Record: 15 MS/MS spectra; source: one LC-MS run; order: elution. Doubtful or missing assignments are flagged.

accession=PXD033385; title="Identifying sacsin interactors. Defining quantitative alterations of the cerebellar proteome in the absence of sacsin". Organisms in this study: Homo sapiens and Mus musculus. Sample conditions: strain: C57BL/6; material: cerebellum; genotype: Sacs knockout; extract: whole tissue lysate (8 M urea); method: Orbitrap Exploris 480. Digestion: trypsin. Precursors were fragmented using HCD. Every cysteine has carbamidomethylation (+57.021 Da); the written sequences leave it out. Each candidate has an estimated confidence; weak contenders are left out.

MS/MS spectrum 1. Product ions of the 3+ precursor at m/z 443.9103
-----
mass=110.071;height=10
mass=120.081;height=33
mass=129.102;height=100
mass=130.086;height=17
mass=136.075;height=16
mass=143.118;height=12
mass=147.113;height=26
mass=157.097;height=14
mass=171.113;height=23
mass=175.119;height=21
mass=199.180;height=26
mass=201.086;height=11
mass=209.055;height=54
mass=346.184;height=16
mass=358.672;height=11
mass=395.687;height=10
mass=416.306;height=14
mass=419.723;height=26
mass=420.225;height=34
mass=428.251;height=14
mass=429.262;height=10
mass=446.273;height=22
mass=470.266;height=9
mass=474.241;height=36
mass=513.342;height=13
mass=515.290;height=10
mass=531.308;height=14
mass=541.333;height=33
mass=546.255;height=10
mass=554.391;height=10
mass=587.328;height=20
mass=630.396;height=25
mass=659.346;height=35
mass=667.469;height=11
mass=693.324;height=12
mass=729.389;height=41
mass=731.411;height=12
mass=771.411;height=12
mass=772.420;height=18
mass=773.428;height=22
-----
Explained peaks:
y1 +K 147.113
b4 428.251
b5 +I 541.333
y1-18 129.102
y1-17 130.086
a5 513.342
imm F 120.081
Candidate: KVAEIPFNST[Dehydrated]NK
Est. probability: 20%
Could also be: KVAEIPFNS[Dehydrated]TNK (10%)
Observed mass: 1328.709 Da

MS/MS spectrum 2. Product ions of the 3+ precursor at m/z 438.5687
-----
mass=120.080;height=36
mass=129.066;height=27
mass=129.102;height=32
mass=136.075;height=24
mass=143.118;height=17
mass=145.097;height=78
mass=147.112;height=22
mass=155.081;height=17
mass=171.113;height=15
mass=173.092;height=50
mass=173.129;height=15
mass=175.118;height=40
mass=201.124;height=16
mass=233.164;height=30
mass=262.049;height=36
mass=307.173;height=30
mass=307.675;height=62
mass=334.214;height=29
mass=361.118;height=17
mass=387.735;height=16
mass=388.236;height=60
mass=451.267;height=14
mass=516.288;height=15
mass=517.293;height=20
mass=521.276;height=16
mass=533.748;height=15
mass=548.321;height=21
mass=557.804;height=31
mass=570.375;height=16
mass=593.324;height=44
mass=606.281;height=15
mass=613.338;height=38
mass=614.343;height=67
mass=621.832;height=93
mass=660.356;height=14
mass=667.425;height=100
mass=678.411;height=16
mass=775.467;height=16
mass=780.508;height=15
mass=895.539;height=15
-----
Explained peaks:
y1 +R 175.118
y3 +LY 451.267
y4 +P 548.321
y9^2 557.804
y10^2 +A 593.324
y11^2 +G 621.832
b2 +AG 129.066
imm Y 136.075
Candidate: AGAAE[Dehydrated]RDLPLYR
Est. probability: 50%
Could also be: AGAAERD[Dehydrated]LPLYR (35%)
Protein: Gamma-enolase (Eno2, P17183) | Position in protein: 121-132 | Observed mass: 1312.684 Da

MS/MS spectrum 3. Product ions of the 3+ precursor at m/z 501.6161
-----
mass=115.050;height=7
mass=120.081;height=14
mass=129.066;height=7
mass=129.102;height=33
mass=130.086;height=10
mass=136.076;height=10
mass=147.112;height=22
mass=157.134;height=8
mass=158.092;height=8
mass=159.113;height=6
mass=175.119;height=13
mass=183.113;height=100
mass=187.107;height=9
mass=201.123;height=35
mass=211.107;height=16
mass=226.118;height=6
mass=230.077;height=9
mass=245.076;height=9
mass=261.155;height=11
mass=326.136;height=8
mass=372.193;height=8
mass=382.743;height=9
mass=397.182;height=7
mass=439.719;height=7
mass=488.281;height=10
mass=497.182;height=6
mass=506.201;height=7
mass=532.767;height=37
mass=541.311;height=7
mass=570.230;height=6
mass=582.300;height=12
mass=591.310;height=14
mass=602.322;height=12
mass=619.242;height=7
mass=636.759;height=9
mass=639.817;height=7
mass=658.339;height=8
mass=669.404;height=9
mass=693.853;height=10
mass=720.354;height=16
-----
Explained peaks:
y1 +R 175.119
y5 591.310
y6 +E 720.354
b5 541.311
b6 +K 669.404
y1-17 158.092
b7-18^2 382.743
Candidate: AVRVDKLESELSR selected as M+1
Est. probability: 90%
Chemical formula: C63H112N20O22 | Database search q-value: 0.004 | Protein: Girdin (Ccdc88a, Q5SNZ0) | Position in protein: 319-331 | Observed mass: 1501.826 Da (M+1 peak) | Order not fixed by the main ion series: A1-D5, S9-S12

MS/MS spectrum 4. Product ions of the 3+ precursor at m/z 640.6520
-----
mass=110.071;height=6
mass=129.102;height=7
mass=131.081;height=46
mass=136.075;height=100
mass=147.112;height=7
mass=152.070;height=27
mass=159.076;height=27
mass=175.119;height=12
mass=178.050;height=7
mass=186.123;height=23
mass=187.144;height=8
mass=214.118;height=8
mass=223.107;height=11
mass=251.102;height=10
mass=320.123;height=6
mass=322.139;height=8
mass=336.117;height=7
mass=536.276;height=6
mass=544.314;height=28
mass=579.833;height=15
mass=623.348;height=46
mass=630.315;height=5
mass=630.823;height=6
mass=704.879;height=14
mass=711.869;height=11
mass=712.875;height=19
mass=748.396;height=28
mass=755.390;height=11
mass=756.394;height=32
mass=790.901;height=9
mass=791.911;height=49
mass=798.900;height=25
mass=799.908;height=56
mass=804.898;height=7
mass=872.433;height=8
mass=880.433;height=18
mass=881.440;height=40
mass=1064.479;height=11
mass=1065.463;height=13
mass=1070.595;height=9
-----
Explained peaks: nothing assigned
Candidate: no confident match
Observed mass: 1918.934 Da

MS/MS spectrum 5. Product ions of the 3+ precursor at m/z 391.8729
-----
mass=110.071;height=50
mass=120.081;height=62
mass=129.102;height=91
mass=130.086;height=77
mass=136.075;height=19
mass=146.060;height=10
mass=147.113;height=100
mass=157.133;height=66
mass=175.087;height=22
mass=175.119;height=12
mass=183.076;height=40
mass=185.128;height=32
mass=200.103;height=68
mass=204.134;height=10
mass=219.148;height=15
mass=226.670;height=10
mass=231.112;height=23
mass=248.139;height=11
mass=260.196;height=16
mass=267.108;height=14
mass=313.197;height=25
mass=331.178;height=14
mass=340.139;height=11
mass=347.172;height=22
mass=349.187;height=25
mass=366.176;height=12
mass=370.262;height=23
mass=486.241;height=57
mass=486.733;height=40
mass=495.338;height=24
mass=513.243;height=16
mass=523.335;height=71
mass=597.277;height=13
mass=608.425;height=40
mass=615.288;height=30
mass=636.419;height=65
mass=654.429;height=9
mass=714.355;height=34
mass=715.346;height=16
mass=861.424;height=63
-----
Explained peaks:
y1 +K 147.113
y2 +W[Oxidation] 349.187
y3 +H 486.241
y4 +E 615.288
y5 +V 714.355
y6 +F 861.424
b2 +LA 185.128
y1-18 129.102
y1-17 130.086
y2-18 331.178
y4-18 597.277
y7-17^2 486.733
a2 157.133
int(AQ) 200.103
int(EH) 267.108
int(HW[Oxidation]) 340.139
int(AQF) 347.172
int(VEH) 366.176
int(FVEH) 513.243
imm H 110.071
imm F 120.081
Candidate: LAQFVEHW[Oxidation]K
Est. probability: 75%
Observed mass: 1172.597 Da

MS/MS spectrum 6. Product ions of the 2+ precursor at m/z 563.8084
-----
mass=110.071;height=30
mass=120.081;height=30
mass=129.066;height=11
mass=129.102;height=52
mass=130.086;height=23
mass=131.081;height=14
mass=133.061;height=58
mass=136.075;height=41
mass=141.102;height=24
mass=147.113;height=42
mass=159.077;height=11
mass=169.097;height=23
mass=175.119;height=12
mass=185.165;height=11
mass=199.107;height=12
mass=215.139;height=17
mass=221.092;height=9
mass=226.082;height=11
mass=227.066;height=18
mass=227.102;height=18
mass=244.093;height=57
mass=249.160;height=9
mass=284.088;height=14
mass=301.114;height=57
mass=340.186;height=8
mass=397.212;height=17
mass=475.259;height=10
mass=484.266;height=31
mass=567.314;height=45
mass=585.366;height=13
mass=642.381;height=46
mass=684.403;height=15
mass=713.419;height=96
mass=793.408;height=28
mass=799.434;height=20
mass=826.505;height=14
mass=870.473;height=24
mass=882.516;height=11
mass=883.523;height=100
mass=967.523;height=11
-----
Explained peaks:
y1 +K 147.113
y5 585.366
y6 +G 642.381
y7 +A 713.419
y8 +L 826.505
y9 +G 883.523
b2 +N[Deamidated]Q 244.093
b3 +G 301.114
y1-18 129.102
y1-17 130.086
b2-18 226.082
b2-17 227.066
b3-17 284.088
int(AG) 129.066
int(PE-28) 199.107
int(PE) 227.102
int(PEL) 340.186
Candidate: N[Deamidated]QGLAGPELVK
Est. probability: 65%
Could also be: NQ[Deamidated]GLAGPELVK (30%)
Protein: Microtubule-associated protein 6 (Map6, Q7TSJ2) | Position in protein: 762-772 | Observed mass: 1125.602 Da

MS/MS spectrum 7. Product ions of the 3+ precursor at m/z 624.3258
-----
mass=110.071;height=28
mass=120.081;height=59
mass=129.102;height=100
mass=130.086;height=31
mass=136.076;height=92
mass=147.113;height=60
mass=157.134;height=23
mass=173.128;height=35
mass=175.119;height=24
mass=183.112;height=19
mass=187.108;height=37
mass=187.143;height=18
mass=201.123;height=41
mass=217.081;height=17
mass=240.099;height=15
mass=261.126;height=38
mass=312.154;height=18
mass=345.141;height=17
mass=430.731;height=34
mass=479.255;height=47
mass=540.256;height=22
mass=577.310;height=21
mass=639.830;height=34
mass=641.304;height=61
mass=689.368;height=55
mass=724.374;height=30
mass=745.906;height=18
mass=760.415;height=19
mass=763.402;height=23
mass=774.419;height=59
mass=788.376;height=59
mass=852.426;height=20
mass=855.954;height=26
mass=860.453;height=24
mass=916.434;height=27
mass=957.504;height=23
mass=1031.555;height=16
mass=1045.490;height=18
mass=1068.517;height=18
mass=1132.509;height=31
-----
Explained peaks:
y1 +R 175.119
y11^2 639.830
y12^2 +V 689.368
y13^2 +I 745.906
y14^2 +G 774.419
y15^2 +Y 855.954
imm Y 136.076
Candidate: GTYGIVYAGRDLSNQVR selected as M+2
Est. probability: 90%
Chemical formula: C81H129N25O26 | Observed mass: 1869.956 Da (M+2 peak) | Order not fixed by the main ion series: G1-T2, Y7-V16

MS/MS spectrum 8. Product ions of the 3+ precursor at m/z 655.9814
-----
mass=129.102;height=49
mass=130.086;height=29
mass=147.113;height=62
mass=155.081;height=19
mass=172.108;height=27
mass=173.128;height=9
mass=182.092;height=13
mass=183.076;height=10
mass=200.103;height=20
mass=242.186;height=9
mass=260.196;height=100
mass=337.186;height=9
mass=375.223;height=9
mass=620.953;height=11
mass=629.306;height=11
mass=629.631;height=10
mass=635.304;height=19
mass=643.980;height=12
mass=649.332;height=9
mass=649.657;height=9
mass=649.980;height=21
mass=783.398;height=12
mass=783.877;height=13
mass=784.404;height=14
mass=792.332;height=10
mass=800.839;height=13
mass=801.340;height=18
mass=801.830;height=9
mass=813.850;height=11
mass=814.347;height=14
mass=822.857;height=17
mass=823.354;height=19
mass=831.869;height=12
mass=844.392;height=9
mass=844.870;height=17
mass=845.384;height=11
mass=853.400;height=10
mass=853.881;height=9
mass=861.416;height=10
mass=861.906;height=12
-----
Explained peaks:
y1 +K 147.113
y2 +L 260.196
y3 +D 375.223
y7 861.416
y1-18 129.102
y1-17 130.086
y2-18 242.186
y7-17 844.392
Candidate: M[Oxidation]PPDYISHFQEQTDLK selected as M+1
Est. probability: 30%
Could also be: MPPDYISH[Oxidation]FQEQTDLK selected as M+1 (5%)
Observed mass: 1964.922 Da (M+1 peak)

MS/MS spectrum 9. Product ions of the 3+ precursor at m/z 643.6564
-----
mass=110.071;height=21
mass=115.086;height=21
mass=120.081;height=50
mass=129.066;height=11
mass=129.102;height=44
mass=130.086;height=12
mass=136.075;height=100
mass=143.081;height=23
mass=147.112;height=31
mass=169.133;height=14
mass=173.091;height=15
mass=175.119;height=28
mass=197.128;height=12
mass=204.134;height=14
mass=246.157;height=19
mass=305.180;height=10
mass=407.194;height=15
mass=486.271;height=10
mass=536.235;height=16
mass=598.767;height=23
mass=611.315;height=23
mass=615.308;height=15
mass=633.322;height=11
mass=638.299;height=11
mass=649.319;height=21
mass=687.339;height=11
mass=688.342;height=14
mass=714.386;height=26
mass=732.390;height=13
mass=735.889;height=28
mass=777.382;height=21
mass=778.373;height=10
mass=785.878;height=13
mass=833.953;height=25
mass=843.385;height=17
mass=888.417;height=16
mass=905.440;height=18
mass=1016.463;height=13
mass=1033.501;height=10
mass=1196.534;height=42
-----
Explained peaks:
y1 +K 147.112
y3 +ME 407.194
y4 +E 536.235
y5 +I 649.319
y6 +Q 777.382
y7 +Q 905.440
y8 +Q 1033.501
b5 633.322
b6 +V 732.390
y1-18 129.102
y1-17 130.086
y7-17 888.417
y8-17 1016.463
b4-18 486.271
b5-18 615.308
b6-18 714.386
b11-17^2 688.342
imm F 120.081
imm Y 136.075
Candidate: EFKVEVYQQQIEMEK selected as M+1
Est. probability: 99%
Chemical formula: C86H134N20O28S | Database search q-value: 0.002 | Observed mass: 1927.947 Da (M+1 peak) | Order not fixed by the main ion series: E1-E5, M13-E14

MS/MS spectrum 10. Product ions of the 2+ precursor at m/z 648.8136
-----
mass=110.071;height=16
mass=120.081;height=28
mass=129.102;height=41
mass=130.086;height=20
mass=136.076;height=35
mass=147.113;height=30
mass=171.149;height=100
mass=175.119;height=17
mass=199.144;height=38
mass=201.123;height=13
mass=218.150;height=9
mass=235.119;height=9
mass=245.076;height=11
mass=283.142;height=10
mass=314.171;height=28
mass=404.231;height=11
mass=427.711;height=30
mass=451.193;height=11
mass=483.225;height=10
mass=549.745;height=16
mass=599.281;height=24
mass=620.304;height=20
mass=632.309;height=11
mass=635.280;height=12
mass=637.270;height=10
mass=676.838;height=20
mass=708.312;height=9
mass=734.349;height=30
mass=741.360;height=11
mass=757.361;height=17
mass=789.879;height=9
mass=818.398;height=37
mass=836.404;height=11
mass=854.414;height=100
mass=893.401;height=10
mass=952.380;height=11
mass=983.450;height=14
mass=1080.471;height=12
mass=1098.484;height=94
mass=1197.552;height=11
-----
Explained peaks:
y1 +K 147.113
y2 +A 218.150
y3 +W 404.231
y5 +TD 620.304
y6 +H 757.361
y7 +P 854.414
y7^2 427.711
y8 +E 983.450
y9 +D 1098.484
y9^2 549.745
y10 +V 1197.552
y10^2 599.281
b2 +VV 199.144
b3 +D 314.171
b8 893.401
y1-18 129.102
y1-17 130.086
y2-17 201.123
y7-18 836.404
y8-18^2 483.225
y9-18 1080.471
a2 171.149
int(PH) 235.119
int(DE) 245.076
int(PHTD) 451.193
int(PHTDW) 637.270
int(PHTDWA) 708.312
imm H 110.071
Candidate: VVDEPHTDWAK
Est. probability: 99%
Chemical formula: C58H85N15O19 | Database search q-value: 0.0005 | Protein: Synapsin-2 (Syn2, Q64332) | Position in protein: 119-129 | Observed mass: 1295.613 Da | Order not fixed by the main ion series: T7-D8

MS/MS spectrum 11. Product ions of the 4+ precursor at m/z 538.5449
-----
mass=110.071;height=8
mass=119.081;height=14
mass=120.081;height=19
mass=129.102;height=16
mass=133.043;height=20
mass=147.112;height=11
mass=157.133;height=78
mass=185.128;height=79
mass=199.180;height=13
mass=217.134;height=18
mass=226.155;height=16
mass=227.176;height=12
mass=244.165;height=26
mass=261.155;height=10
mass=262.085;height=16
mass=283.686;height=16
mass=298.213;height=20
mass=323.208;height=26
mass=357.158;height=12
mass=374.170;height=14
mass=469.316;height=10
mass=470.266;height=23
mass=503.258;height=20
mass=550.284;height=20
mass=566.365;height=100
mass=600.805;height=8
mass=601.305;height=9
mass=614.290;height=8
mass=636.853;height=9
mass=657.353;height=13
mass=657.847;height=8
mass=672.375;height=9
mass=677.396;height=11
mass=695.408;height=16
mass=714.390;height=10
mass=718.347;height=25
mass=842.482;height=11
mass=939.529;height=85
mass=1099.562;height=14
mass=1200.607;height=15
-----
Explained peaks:
y1 +K 147.112
y3 +GG 261.155
y5 +NQ 503.258
y7 +SQ 718.347
b2 +AL 185.128
y1-18 129.102
y6-17 614.290
a2 157.133
int(PFE) 374.170
imm H 110.071
imm F 120.081
Candidate: ALP[Oxidation]GHLKPFETLLSQNQGGK
Est. probability: 35%
Observed mass: 2150.150 Da

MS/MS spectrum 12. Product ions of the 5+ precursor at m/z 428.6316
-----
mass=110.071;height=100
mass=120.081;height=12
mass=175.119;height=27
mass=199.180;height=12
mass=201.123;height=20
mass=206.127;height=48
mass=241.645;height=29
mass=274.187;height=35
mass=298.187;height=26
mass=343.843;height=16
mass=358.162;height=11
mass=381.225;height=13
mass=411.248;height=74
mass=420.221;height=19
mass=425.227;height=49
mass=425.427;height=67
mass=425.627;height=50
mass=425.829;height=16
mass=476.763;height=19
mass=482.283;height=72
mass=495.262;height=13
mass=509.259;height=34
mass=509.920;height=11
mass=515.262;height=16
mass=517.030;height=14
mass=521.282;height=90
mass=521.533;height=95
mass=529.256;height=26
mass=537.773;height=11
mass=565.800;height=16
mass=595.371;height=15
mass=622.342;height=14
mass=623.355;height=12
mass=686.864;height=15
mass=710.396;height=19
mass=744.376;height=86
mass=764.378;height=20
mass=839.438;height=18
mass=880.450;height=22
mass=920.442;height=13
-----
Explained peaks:
y1 +R 175.119
y2 +V 274.187
y3 +H 411.248
y3^2 206.127
y4 +A 482.283
y4^2 241.645
y5 +I 595.371
y5^2 298.187
y6 +D 710.396
y7 +E 839.438
y7^2 420.221
y8^2 +L 476.763
b9^2 537.773
b8-17 920.442
b9-17^2 529.256
b13-17^2 764.378
p-17^5 425.227
int(LED) 358.162
int(Q[Ammonia-loss]LR) 381.225
imm H 110.071
p-17^5 13C 425.427
p-17^5 13C2 425.627
p-17^5 13C3 425.829
Candidate: GQ[Ammonia-loss]LRLEQEHLLEDIAHVR
Est. probability: 35%
Could also be: GQLRLEQ[Ammonia-loss]EHLLEDIAHVR (35%)
Observed mass: 2138.122 Da

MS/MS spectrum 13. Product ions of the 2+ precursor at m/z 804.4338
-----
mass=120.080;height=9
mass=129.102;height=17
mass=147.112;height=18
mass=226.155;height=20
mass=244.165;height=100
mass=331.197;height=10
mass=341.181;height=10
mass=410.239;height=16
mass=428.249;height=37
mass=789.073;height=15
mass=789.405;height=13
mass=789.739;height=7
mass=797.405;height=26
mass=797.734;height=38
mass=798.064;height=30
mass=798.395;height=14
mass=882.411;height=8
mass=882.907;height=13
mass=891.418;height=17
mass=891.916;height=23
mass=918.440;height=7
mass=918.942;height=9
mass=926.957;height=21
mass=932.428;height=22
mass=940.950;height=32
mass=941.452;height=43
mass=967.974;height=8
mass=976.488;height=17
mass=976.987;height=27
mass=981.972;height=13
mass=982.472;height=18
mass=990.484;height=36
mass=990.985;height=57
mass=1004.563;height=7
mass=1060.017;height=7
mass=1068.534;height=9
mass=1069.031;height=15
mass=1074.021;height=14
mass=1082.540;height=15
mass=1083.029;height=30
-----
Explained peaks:
y1 +K 147.112
y9 1004.563
y1-18 129.102
Candidate: GNVGYLAHAIHQVTK
Est. probability: 40%
Could also be: AEPEAIPERRQSPK (20%)
Observed mass: 1606.853 Da

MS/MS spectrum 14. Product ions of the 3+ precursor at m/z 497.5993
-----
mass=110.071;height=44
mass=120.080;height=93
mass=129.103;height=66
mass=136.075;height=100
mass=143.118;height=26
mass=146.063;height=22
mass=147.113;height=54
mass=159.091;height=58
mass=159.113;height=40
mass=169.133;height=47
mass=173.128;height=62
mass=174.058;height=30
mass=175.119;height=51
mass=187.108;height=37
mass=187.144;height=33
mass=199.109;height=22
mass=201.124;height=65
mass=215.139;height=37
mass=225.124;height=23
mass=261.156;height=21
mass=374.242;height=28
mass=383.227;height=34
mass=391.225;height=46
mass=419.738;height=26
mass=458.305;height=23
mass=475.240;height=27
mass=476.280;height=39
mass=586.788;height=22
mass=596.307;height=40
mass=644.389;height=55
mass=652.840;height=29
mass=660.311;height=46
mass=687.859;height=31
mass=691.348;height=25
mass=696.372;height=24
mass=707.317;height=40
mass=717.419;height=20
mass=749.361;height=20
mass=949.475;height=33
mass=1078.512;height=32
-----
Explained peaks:
y1 +R 175.119
y5 749.361
y7 +SL 949.475
y7^2 475.240
y8 +E 1078.512
y9^2 +L 596.307
y10^2 +I 652.840
y11^2 +S 696.372
b2 +VS 187.108
y11-17^2 687.859
a2 159.113
imm W 159.091
Candidate: VSILESLDKW[Oxidation]ER
Est. probability: 70%
Observed mass: 1489.776 Da

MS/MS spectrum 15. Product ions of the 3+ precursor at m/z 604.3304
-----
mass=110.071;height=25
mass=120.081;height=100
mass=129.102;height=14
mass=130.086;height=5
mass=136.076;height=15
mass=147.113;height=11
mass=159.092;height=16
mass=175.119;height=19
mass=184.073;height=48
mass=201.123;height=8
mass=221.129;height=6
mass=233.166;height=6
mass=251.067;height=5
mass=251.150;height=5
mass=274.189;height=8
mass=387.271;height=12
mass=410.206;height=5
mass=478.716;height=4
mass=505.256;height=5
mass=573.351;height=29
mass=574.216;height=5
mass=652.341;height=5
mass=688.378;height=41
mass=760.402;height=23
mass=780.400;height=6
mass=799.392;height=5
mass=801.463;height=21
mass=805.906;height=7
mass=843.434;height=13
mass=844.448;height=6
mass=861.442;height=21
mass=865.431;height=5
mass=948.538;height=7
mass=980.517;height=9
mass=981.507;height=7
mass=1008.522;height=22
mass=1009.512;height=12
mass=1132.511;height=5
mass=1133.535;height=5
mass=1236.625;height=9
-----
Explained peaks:
y1 +R 175.119
y2 +V 274.189
y3 +L 387.271
y4 +W 573.351
y5 +D 688.378
y6 +L 801.463
y7 +F 948.538
b6 760.402
b7 +T 861.442
b8 +F 1008.522
b10 +LD 1236.625
b7-18 843.434
a2 233.166
a8 980.517
imm F 120.081
imm W 159.092
Candidate: FLRDLDTFLDWLVR selected as M+2
Est. probability: 99%
Chemical formula: C86H129N21O22 | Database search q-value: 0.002 | Protein: Spectrin beta chain (Sptbn4, Q8VIE5) | Position in protein: 1089-1102 | Observed mass: 1809.969 Da (M+2 peak) | Order not fixed by the main ion series: F1-D6